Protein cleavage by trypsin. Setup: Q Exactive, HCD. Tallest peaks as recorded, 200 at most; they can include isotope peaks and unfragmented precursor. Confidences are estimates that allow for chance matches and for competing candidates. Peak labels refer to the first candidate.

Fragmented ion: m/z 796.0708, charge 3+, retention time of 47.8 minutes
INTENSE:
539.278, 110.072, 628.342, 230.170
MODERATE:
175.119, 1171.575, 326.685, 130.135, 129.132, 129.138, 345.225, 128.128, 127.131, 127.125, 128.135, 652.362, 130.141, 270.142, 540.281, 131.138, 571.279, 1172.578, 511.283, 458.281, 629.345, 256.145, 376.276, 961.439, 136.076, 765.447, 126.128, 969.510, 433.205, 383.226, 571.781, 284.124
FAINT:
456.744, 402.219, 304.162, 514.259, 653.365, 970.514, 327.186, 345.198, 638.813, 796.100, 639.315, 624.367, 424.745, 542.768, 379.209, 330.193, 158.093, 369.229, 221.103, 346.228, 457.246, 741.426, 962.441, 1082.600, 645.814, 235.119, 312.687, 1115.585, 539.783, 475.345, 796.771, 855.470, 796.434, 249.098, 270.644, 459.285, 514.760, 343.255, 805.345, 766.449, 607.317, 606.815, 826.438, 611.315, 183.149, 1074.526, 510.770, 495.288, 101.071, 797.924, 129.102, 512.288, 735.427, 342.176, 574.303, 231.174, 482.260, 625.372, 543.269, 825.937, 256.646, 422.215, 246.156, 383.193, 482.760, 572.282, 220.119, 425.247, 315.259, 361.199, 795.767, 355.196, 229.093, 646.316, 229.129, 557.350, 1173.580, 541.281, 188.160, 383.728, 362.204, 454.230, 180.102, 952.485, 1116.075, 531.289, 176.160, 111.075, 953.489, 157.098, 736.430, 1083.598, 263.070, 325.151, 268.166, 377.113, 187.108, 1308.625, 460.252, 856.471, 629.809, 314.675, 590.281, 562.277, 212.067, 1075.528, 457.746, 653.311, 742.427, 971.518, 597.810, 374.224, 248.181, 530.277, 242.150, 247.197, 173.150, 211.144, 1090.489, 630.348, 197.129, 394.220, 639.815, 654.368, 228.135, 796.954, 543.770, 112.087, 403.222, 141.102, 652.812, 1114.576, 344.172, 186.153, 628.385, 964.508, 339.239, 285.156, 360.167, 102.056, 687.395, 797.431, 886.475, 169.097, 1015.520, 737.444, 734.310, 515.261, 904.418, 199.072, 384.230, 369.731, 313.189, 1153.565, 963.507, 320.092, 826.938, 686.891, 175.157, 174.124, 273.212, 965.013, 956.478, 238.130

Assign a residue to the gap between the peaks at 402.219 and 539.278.
A residue mass of 137.059, that of histidine (H), matches the observed gap of 137.059.

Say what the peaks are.
110.072 (imm(H)) | 111.075 (imm(H) isotope) | 112.087 (imm(R-17)) | 126.128 (reporter) | 127.125 (reporter) | 127.131 (reporter) | 128.128 (reporter) | 128.135 (reporter) | 129.132 (reporter) | 129.138 (reporter) | 130.135 (reporter) | 130.141 (reporter) | 131.138 (reporter) | 136.076 (imm(Y)) | 141.102 (int(PA-28)) | 158.093 (y1-17) | 169.097 (int(PA)) | 175.119 (y1) | 183.149 (int(LP-28)) | 211.144 (int(LP)) | 228.135 (int(IN)) | 229.093 (int(NN)) | 229.129 (y2-17) | 230.170 (cleaved tag) | 231.174 (cleaved tag isotope) | 246.156 (y2) | 263.070 (int(M(ox)D)) | 270.142 (b3^2) | 270.644 (b3^2 isotope) | 284.124 (int(PAD)) | 314.675 (y6^2) | 320.092 (int(M(ox)DG)) | 326.685 (b4^2) | 327.186 (b4^2 isotope) | 342.176 (int(INN)) | 345.198 (b1) | 345.225 (y3) | 346.228 (y3 isotope) | 374.224 (a2) | 377.113 (int(M(ox)DGG)) | 383.193 (int(PADV)) | 383.226 (b5^2) | 383.728 (b5^2 isotope) | 384.230 (b5^2 2nd isotope) | 402.219 (b2) | 403.222 (b2 isotope) | 454.230 (int(PADVA)) | 456.744 (b6^2) | 457.246 (b6^2 isotope) | 457.746 (b6^2 2nd isotope) | 460.252 (y4) | 511.283 (a3) | 512.288 (a3 isotope) | 514.259 (b7^2) | 514.760 (b7^2 isotope) | 515.261 (b7^2 2nd isotope) | 531.289 (y5) | 539.278 (b3) | 540.281 (b3 isotope) | 541.281 (b3 2nd isotope) | 542.768 (b8^2) | 543.269 (b8^2 isotope) | 543.770 (b8^2 2nd isotope) | 562.277 (b9-18^2) | 571.279 (b9^2) | 571.781 (b9^2 isotope) | 572.282 (b9^2 2nd isotope) | 611.315 (y6-17) | 624.367 (a4) | 625.372 (a4 isotope) | 628.342 (y6) | 629.345 (y6 isotope) | 630.348 (y6 2nd isotope) | 652.362 (b4) | 652.812 (b10^2) | 653.311 (b10^2 isotope) | 653.365 (b4 isotope) | 654.368 (b4 2nd isotope) | 741.426 (y7) | 742.427 (y7 isotope) | 765.447 (b5) | 766.449 (b5 isotope) | 855.470 (y8) | 856.471 (y8 isotope) | 952.485 (y9-17) | 953.489 (y9-17 isotope) | 963.507 (b7-64) | 964.508 (b7-64 isotope) | 969.510 (y9) | 970.514 (y9 isotope) | 971.518 (y9 2nd isotope) | 1082.600 (y10) | 1083.598 (y10 isotope)

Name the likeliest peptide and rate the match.
1. (tmt)-DGHLLM(ox)DGGYINNLPADVAR, very high, 99%
Likely also present: (tmt)-IDVAEEEK(tmt)YDMEVK(tmt), charge 3, m/z 795.77; its peaks: 376.276 (y1) | 458.281 (b2) | 475.345 (y2) | 557.350 (b3) | 628.385 (b4) | 735.427 (y4) | 886.475 (b6) | 1015.520 (b7)